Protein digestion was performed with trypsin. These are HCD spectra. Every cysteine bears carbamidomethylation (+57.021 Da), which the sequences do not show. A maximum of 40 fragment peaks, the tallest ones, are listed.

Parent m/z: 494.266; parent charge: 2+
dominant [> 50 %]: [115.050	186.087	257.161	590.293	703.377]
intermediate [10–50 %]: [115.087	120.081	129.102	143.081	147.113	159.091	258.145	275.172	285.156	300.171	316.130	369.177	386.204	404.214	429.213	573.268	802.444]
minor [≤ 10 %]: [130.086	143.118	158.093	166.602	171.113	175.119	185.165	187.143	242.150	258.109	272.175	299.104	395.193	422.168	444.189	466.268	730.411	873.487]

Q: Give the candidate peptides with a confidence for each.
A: [Carbamyl]-AAVLWEQK, confident

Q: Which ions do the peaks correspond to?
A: 115.050 is b1, 129.102 is y1-H2O, 130.086 is y1-NH3, 143.118 is int AV-CO, 147.113 is y1, 158.093 is a2, 159.091 is W immonium, 171.113 is int AV, 186.087 is b2, 257.161 is a3, 258.109 is int EQ, 258.145 is y2-NH3, 272.175 is int LW-CO, 275.172 is y2, 285.156 is b3, 300.171 is int LW, 316.130 is int WE, 386.204 is y3-H2O, 404.214 is y3, 429.213 is int LWE, 444.189 is int WEQ, 573.268 is y4-NH3, 590.293 is y4, 703.377 is y5, 802.444 is y6, 873.487 is y7

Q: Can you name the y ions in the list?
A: y1, y2, y3, y4, y5, y6 and y7.

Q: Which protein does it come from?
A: All-trans-retinol dehydrogenase [NAD(+)] ADH7 (ADH7, P40394), residues 24 to 31.